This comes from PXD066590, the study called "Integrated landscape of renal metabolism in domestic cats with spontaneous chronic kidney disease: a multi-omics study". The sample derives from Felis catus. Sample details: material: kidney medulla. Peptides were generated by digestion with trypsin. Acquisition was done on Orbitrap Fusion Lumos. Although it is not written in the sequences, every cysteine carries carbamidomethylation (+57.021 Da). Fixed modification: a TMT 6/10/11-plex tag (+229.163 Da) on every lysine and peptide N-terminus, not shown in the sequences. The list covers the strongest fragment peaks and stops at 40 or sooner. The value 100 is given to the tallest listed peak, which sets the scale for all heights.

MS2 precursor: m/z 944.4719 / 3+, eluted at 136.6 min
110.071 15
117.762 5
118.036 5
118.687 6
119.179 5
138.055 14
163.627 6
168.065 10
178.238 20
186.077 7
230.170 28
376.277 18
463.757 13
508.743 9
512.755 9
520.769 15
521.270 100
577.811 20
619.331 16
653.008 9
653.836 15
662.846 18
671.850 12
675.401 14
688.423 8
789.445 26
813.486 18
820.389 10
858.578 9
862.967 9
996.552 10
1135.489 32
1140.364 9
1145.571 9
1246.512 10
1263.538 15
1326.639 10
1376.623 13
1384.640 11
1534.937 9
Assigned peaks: y8 820.39, y11 1135.49, y12 1263.54, y13 1376.62, b4 675.40, b5 789.45, b6^2+ 463.76, b7^2+ 521.27, b8^2+ 577.81, b10^2+ 671.85, y12-NH3 1246.51, b7-NH3^2+ 512.76, b9-H2O^2+ 619.33, b10-H2O^2+ 662.85, imm. H 110.07, whole tag 230.17
First choice: INAFNHDITSLIQGEESVGEGESR
Est. probability: 90%
PTMs: only the fixed ones | Calculated mass: 2830.3936 Da | Error: +0.1 ppm | Cleavages seen: 10 of 23 | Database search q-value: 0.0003 | From protein: Interferon-induced GTP-binding protein Mx1 (MX1, A0ABI7XYM1) | Residues: 439-462 | Neutral mass: 2830.394 Da | Residues whose order the peaks leave open: I1-F4, T9-S10, G14-E16, S17-R24